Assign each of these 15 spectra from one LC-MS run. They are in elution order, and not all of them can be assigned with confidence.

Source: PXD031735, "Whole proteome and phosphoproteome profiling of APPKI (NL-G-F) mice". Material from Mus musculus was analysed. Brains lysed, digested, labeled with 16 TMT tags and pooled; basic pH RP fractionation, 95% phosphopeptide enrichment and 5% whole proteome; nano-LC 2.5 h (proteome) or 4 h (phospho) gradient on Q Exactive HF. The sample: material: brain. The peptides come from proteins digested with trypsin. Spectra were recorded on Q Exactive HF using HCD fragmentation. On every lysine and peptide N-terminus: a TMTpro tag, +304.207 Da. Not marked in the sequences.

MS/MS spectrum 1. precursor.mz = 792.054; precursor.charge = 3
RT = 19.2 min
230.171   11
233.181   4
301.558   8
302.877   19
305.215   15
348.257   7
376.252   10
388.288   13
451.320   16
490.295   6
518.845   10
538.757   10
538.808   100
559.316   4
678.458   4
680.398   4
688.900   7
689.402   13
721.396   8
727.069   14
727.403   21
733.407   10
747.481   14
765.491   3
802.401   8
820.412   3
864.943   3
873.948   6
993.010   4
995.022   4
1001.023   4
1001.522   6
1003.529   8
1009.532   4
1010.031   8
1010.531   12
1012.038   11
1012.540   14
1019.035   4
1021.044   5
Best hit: ANS[Phospho]QDS[Phospho]LASRDSARK
Confidence: very low
Lower-ranked matches: ANS[Phospho]QDSLAS[Phospho]RDSARK [very low]; ANS[Phospho]QDSLASRDS[Phospho]ARK [very low]
The site of the modification is ambiguous.
Source protein: Microtubule-associated protein 1S (Map1s, Q8C052) | Residues: 460-474
Fragment ions (first sequence): 305.215 whole tag; 348.257 a1+; 376.252 b1+; 451.320 y1+; 490.295 b2+; 559.316 b3-H3PO4+; 678.458 y3+; 688.900 y10-H3PO4++; 747.481 y4-H2O+; 765.491 y4+; 802.401 b5-H3PO4+

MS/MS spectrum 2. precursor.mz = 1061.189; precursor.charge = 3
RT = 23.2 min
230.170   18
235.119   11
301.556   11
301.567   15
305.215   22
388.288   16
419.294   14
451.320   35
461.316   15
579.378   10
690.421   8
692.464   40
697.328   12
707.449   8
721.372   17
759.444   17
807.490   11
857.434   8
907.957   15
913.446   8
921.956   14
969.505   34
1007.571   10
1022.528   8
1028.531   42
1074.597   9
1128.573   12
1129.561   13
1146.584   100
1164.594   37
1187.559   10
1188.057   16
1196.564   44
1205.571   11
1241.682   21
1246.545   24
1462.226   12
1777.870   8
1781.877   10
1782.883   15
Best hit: RTQSS[Phospho]GQDGRPQEEPHAEDLQK
Confidence: medium
Lower-ranked matches: RTQS[Phospho]SGQDGRPQEEPHAEDLQK [very low]
The site of the modification is ambiguous.
Source protein: Phosphatidylinositol 4-phosphate 5-kinase type-1 gamma (Pip5k1c, O70161) | Residues: 551-572
Fragment ions (first sequence): 235.119 internal-PH; 305.215 whole tag; 451.320 y1+; 461.316 b1+; 579.378 y2+; 690.421 b3+; 692.464 y3+; 759.444 b4-H2O+; 807.490 y4+; 857.434 b13-H3PO4++; 921.956 b14-H3PO4++; 969.505 y14++; 1007.571 y6+; 1028.531 prec-H3PO4+++; 1146.584 b8-H3PO4+; 1196.564 b19-H3PO4++; 1241.682 y8+

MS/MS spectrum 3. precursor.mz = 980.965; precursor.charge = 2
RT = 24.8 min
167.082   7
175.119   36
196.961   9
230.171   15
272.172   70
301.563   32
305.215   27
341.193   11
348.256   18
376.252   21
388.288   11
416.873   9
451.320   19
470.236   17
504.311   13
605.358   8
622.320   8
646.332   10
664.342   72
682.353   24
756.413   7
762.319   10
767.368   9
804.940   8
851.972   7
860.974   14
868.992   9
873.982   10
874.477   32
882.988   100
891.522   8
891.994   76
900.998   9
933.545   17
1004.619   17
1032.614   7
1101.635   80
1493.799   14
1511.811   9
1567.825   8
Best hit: AQTTARVS[Phospho]PPES[Phospho]PR
Confidence: high
Theoretical neutral mass: 1959.9141 Da | Intensity explained: 48% | Order taken from the database: T4-R6, P9-S12
Fragment ions: 175.119 y1+; 272.172 y2+; 305.215 whole tag; 341.193 y3-H3PO4+; 348.256 a1+; 376.252 b1+; 470.236 y4-H3PO4+; 504.311 b2+; 605.358 b3+; 664.342 y6-H3PO4+; 762.319 y6+; 933.545 b6+; 1004.619 a7+; 1032.614 b7+; 1101.635 b8-H3PO4+

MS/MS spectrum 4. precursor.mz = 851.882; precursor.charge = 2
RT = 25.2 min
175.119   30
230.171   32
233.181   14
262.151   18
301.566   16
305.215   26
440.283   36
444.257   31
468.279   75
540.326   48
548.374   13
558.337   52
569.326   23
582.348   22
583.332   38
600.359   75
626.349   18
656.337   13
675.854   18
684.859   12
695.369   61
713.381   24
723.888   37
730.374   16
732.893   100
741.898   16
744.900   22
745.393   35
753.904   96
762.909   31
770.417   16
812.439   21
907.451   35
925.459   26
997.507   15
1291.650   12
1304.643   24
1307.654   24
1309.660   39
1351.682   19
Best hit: YTGS[Phospho]PDS[Phospho]LRSR
Confidence: fairly high
Lower-ranked matches: YTGS[Phospho]PDSLRS[Phospho]R [very low]
The site of the modification is ambiguous.
Theoretical neutral mass: 1701.7449 Da | Intensity explained: 33% | Order taken from the database: S4-R9
Fragment ions (first sequence): 175.119 y1+; 262.151 y2+; 305.215 whole tag; 440.283 a1+; 468.279 b1+; 569.326 b2+; 600.359 y5-H3PO4+; 626.349 b3+; 695.369 b4-H3PO4+; 812.439 y7-H3PO4+; 907.451 b6-H3PO4+

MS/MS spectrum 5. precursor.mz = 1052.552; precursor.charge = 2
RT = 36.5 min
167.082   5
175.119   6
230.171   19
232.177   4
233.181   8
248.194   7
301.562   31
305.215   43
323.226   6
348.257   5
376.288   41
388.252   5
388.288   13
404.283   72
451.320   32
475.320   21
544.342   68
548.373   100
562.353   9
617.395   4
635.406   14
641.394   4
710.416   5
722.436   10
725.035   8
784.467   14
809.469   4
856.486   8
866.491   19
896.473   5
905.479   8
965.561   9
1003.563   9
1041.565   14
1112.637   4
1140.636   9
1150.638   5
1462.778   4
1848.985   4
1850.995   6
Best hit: VAS[Phospho]PSQGQVGSSSPK
Confidence: fairly high
Theoretical neutral mass: 2103.0858 Da | Intensity explained: 74% | Source protein: Plakophilin-4 (Pkp4, Q68FH0) | Residues: 324-338 | Order taken from the database: P4-Q6, G7-Q8
Fragment ions: 305.215 whole tag; 376.288 a1+; 404.283 b1+; 451.320 y1+; 475.320 b2+; 544.342 b3-H3PO4+; 548.373 y2+; 617.395 y3-H2O+; 635.406 y3+; 641.394 b4-H3PO4+; 722.436 y4+; 809.469 y5+; 856.486 b6-H3PO4+; 866.491 y6+; 965.561 y7+; 1003.563 prec-H3PO4++; 1041.565 b8-H3PO4+; 1140.636 b9-H3PO4+; 1150.638 y9+; 1462.778 y12+

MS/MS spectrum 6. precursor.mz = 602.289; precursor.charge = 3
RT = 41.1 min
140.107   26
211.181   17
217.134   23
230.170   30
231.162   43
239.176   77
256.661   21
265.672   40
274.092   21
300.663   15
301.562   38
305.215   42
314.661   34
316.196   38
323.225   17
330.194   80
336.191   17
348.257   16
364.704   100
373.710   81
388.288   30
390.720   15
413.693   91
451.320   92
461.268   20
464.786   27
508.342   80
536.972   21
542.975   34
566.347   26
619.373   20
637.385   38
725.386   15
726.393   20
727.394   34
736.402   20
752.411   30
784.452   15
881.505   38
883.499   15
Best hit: RS[Phospho]ES[Phospho]PFEGK
Confidence: high
Theoretical neutral mass: 1803.8455 Da | Intensity explained: 42% | Source protein: Microtubule-associated protein 1B (Map1b, P14873) | Residues: 1419-1427 | Order taken from the database: E3-S4
Fragment ions: 231.162 b1++; 265.672 b2-H3PO4++; 305.215 whole tag; 314.661 b2++; 330.194 b3-H3PO4++; 413.693 b4-H3PO4++; 451.320 y1+; 508.342 y2+; 619.373 y3-H2O+; 637.385 y3+; 784.452 y4+; 881.505 y5+

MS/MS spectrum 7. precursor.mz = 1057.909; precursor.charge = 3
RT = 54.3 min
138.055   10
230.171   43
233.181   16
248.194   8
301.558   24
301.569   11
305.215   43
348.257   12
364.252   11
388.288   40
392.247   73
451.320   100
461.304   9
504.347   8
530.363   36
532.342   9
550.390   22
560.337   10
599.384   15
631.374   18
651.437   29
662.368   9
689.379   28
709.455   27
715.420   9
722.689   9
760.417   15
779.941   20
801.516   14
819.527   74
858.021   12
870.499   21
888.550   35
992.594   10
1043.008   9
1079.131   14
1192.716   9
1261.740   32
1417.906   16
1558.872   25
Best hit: SPAEAKS[Phospho]PAEPKS[Phospho]PATVK
Confidence: high
Theoretical neutral mass: 3170.7136 Da | Intensity explained: 73% | Source protein: Neurofilament heavy polypeptide (Nefh, P19246) | Residues: 571-588 | Order taken from the database: P2-A3, S7-S13, P14-A15
Fragment ions: 305.215 whole tag; 364.252 a1+; 392.247 b1+; 451.320 y1+; 461.304 a2+; 504.347 internal-AK; 530.363 internal-PK; 532.342 a3+; 550.390 y2+; 560.337 b3+; 631.374 b7-H3PO4++; 651.437 y3+; 689.379 b4+; 709.455 y8-H3PO4++; 715.420 b9-H3PO4++; 760.417 b5+; 779.941 b10-H3PO4++; 801.516 y5-H2O+; 819.527 y5+; 858.021 y11-H3PO4++; 888.550 y6-H3PO4+; 1192.716 b6+; 1261.740 b7-H3PO4+; 1417.906 y8-H3PO4+; 1558.872 b10-H3PO4+

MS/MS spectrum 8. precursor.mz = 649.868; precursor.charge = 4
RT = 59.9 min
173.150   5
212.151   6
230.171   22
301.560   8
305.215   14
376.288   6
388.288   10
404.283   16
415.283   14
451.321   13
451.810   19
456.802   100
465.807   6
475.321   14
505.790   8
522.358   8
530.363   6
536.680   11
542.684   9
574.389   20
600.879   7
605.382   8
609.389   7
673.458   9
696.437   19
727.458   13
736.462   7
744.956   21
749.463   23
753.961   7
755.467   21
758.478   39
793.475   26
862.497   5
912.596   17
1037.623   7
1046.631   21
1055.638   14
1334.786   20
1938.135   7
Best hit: VAVVRT[Phospho]PPKS[Phospho]PSASK
Confidence: high
Theoretical neutral mass: 2595.4372 Da | Intensity explained: 48% | Source protein: Microtubule-associated protein tau (Mapt, P10637) | Residues: 518-532 | Order taken from the database: P7-S10, P11-S12, A13-S14
Fragment ions: 305.215 whole tag; 376.288 a1+; 404.283 b1+; 415.283 b5++; 451.321 y1+; 456.802 b6-H3PO4++; 475.321 b2+; 505.790 b6++; 530.363 internal-PK; 574.389 b3+; 609.389 y3+; 673.458 b4+; 744.956 y9-H3PO4++; 793.475 y5+; 862.497 y6-H3PO4+; 912.596 b6-H3PO4+

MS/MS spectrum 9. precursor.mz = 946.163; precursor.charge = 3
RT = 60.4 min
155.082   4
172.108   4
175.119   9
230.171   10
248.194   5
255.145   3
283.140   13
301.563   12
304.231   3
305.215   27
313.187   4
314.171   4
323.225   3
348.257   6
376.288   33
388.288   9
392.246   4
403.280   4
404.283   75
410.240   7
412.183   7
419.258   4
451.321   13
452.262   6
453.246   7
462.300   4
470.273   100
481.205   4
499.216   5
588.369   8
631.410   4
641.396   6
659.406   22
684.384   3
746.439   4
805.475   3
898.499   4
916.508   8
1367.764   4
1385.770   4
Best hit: VPSAPGQESPVPDTKST[Phospho]PPTR
Confidence: low
Lower-ranked matches: VPSAPGQES[Phospho]PVPDTKSTPPTR [very low]; VPSAPGQESPVPDT[Phospho]KSTPPTR [very low]; VPSAPGQESPVPDTKS[Phospho]TPPTR [very low]
The site of the modification is ambiguous.
Source protein: Microtubule-associated protein 1A (Map1a, Q9QYR6) | Residues: 1781-1801
Fragment ions (first sequence): 155.082 internal-PG; 175.119 y1+; 283.140 internal-PGQ; 305.215 whole tag; 376.288 a1+; 404.283 b1+; 412.183 internal-PGQE; 452.262 y4-H2O+; 453.246 y4-NH3+; 470.273 y4+; 499.216 internal-PGQES; 588.369 b3+; 631.410 a4+; 641.396 b4-H2O+; 659.406 b4+; 746.439 internal-PDTK; 1385.770 y10-H3PO4+

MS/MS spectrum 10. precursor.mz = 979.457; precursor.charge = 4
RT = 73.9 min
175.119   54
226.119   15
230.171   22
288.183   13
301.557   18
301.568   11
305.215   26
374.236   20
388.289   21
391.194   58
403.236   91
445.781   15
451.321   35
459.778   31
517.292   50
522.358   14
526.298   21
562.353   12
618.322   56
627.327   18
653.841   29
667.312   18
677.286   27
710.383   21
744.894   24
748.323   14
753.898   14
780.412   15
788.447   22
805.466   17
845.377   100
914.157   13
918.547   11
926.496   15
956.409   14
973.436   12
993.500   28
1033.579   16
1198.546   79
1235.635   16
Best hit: NRFT[Phospho]IDSDAISASS[Phospho]PEKEPQQPAGGGDTDR
Confidence: fairly high
Lower-ranked matches: NRFT[Phospho]IDSDAISAS[Phospho]SPEKEPQQPAGGGDTDR [very low]
The site of the modification is ambiguous.
Theoretical neutral mass: 3913.8018 Da | Intensity explained: 76% | Source protein: Rho guanine nucleotide exchange factor TIAM1 (Tiam1, Q60610) | Residues: 1453-1482 | Order taken from the database: N1-R2, F3-D8, A9-S14, P15-E18, P19-Q20, G24-D27, T28-D29
Fragment ions (first sequence): 175.119 y1+; 226.119 internal-PQ; 288.183 b2++; 305.215 whole tag; 391.194 y3+; 403.236 b4-H3PO4++; 459.778 b5-H3PO4++; 517.292 b6-H3PO4++; 562.353 internal-EK; 618.322 b8-H3PO4++; 653.841 b9-H3PO4++; 667.312 b8++; 677.286 y7+; 710.383 b10-H3PO4++; 748.323 y8+; 753.898 b11-H3PO4++; 788.447 internal-PEKE; 805.466 b4-H3PO4+; 845.377 y9+; 918.547 b5-H3PO4+; 956.409 y10-NH3+; 973.436 y10+; 993.500 y16++; 1033.579 b6-H3PO4+; 1198.546 y12+; 1235.635 b8-H3PO4+

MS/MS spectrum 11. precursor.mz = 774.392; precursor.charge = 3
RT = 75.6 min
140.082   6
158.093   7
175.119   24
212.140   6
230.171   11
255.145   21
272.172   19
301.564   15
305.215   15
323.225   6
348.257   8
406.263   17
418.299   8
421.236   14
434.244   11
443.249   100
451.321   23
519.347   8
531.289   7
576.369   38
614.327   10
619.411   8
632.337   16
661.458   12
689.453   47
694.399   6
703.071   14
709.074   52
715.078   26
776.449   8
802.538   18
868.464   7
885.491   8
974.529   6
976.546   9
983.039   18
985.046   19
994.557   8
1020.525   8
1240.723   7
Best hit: TLGIIS[Phospho]QAST[Phospho]PRTTGTPR
Confidence: medium
Lower-ranked matches: TLGIISQAS[Phospho]T[Phospho]PRTTGTPR [very low]; TLGIIS[Phospho]QAS[Phospho]TPRTTGTPR [very low]
The site of the modification is ambiguous.
Source protein: Dematin (Dmtn, Q9WV69) | Residues: 105-122
Fragment ions (first sequence): 158.093 y1-NH3+; 175.119 y1+; 255.145 y2-NH3+; 272.172 y2+; 305.215 whole tag; 406.263 b1+; 434.244 y8-H2O++; 443.249 y8++; 519.347 b2+; 531.289 y5+; 576.369 b3+; 614.327 y6-H2O+; 632.337 y6+; 661.458 a4+; 689.453 b4+; 802.538 b5+; 868.464 y8-NH3+; 885.491 y8+

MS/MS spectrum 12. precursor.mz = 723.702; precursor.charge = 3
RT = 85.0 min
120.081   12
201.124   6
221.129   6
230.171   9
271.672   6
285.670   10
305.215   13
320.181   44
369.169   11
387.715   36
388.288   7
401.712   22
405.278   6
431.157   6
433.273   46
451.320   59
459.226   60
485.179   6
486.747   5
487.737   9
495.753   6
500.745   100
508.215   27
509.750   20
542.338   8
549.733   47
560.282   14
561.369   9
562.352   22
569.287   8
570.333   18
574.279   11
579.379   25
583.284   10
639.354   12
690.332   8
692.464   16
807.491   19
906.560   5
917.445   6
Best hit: QHS[Phospho]YDTFVDLQK
Confidence: high
Theoretical neutral mass: 2168.0800 Da | Intensity explained: 69% | Source protein: Glutamate receptor ionotropic, NMDA 2B (Grin2b, Q01097) | Residues: 1301-1312 | Order taken from the database: Y4-D5, T6-F7
Fragment ions: 120.081 immonium F; 285.670 b2++; 305.215 whole tag; 320.181 b3-H3PO4++; 369.169 b3++; 401.712 b4-H3PO4++; 405.278 a1+; 433.273 b1+; 451.320 y1+; 459.226 b5-H3PO4++; 508.215 b5++; 509.750 b6-H3PO4++; 542.338 a2+; 549.733 b6-H2O++; 561.369 y2-H2O+; 562.352 y2-NH3+; 570.333 b2+; 579.379 y2+; 583.284 b7-H3PO4++; 639.354 b3-H3PO4+; 690.332 b9-H3PO4++; 692.464 y3+; 807.491 y4+; 906.560 y5+; 917.445 b5-H3PO4+

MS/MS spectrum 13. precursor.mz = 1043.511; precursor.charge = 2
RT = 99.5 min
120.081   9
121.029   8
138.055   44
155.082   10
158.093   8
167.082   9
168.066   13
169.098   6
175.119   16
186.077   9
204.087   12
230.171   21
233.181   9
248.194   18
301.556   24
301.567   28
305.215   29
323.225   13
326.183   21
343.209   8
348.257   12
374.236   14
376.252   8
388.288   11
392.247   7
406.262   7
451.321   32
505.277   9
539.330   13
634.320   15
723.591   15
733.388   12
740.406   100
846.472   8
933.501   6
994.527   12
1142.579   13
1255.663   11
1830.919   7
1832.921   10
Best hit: S[Phospho]MEVLSVTDGGSPVPAR
Confidence: high
Theoretical neutral mass: 2085.0138 Da | Intensity explained: 44% | Source protein: Serine/threonine-protein kinase BRSK2 (Brsk2, Q69Z98) | Residues: 383-399 | Order taken from the database: S1-V4, S6-D9, G10-S12, P13-V14, P15-A16
Fragment ions: 158.093 y1-NH3+; 175.119 y1+; 305.215 whole tag; 326.183 y3-NH3+; 343.209 y3+; 505.277 b2-H3PO4+; 539.330 y5+; 634.320 b3-H3PO4+; 733.388 b4-H3PO4+; 740.406 y8+; 846.472 b5-H3PO4+; 933.501 b6-H3PO4+; 994.527 prec-H3PO4++; 1142.579 y12+; 1255.663 y13+

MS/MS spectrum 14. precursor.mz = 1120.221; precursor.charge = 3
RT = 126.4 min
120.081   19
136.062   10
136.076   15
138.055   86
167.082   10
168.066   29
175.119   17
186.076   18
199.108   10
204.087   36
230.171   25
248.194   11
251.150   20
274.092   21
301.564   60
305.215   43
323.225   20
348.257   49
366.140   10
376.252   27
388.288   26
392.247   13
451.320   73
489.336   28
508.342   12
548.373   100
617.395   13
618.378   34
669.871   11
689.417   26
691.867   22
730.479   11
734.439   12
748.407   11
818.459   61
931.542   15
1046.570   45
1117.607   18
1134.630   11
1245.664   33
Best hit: ALEAELDAQHLSETFDNIDNLS[Phospho]PK
Confidence: fairly high
Theoretical neutral mass: 3357.6627 Da | Intensity explained: 59% | Source protein: Adenomatous polyposis coli protein (Apc, Q61315) | Residues: 757-780 | Order taken from the database: S12-S22
Fragment ions: 120.081 immonium F; 251.150 internal-HL; 305.215 whole tag; 348.257 a1+; 376.252 b1+; 451.320 y1+; 489.336 b2+; 548.373 y2+; 617.395 y3-H3PO4+; 618.378 b3+; 689.417 b4+; 691.867 b10++; 730.479 y4-H3PO4+; 748.407 b11++; 818.459 b5+; 931.542 b6+; 1046.570 b7+; 1117.607 b8+; 1245.664 b9+

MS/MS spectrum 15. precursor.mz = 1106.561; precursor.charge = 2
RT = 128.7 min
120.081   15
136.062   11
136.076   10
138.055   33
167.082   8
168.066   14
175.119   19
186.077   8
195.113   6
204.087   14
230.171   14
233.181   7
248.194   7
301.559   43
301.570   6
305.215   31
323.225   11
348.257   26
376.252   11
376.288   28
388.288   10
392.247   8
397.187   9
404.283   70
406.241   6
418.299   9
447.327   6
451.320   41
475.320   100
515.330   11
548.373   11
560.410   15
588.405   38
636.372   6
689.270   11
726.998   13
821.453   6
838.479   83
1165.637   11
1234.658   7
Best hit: VAIPPS[Phospho]PFT[Phospho]PPELNLR
Confidence: fairly high
Theoretical neutral mass: 2211.1067 Da | Intensity explained: 56% | Source protein: Family with sequence similarity 217, member B (Fam217b, A2AJW5) | Residues: 111-126 | Order taken from the database: P4-T9, P10-E12, L13-L15
Fragment ions: 120.081 immonium F; 175.119 y1+; 195.113 internal-PP; 305.215 whole tag; 376.288 a1+; 404.283 b1+; 447.327 a2+; 475.320 b2+; 515.330 y4+; 560.410 a3+; 588.405 b3+; 821.453 y7-NH3+; 838.479 y7+; 1165.637 y10-H3PO4+